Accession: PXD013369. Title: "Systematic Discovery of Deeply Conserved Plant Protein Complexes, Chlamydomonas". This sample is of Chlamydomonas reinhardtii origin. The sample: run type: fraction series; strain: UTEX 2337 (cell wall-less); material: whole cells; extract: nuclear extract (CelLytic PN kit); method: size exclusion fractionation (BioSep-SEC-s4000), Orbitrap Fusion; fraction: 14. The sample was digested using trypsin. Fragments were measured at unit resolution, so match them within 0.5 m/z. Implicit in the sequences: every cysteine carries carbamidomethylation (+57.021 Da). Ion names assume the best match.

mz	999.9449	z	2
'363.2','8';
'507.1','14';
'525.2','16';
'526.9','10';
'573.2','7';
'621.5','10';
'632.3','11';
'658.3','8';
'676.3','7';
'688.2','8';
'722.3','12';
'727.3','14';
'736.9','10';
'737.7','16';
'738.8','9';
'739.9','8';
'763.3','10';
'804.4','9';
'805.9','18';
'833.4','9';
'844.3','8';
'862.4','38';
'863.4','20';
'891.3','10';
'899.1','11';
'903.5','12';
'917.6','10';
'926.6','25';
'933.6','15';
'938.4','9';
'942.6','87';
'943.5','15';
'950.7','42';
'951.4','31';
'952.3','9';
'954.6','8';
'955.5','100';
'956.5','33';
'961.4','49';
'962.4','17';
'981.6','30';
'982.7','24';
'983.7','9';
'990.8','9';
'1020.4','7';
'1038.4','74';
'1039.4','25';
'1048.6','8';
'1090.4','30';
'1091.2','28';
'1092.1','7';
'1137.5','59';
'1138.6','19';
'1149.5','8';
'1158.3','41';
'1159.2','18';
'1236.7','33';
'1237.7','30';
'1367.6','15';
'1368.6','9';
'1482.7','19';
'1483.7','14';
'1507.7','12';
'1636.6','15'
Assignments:
363.2 → y3+
632.3 → b6+
722.3 → y6+
763.3 → b7+
805.9 → y14++
833.4 → y7-NH3+
844.3 → b8-H2O+
862.4 → b8+
899.1 → y16++
926.6 → b17++
942.6 → y17++
951.4 → y8+
952.3 → y8+ isotope
961.4 → b9+
962.4 → b9+ isotope
990.8 → p-H2O++
1038.4 → y9+
1039.4 → y9+ isotope
1048.6 → b10+
1137.5 → y10+
1138.6 → y10+ isotope
1149.5 → b11+
1236.7 → y11+
1237.7 → y11+ isotope
1367.6 → y12+
1368.6 → y12+ isotope
1482.7 → y13+
1483.7 → y13+ isotope
1507.7 → b14+
1636.6 → b15+
Possible identities:
1. DSADKDMVVSTQTEEKSE (confidence 99%)
Mods: none | Elemental formula: C79H131N21O37S | Theoretical neutral mass: 1997.8735 Da | Bonds covered: 14 of 17 | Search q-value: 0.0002 | Taxon: Chlamydomonas reinhardtii | Neutral mass: 1997.875 Da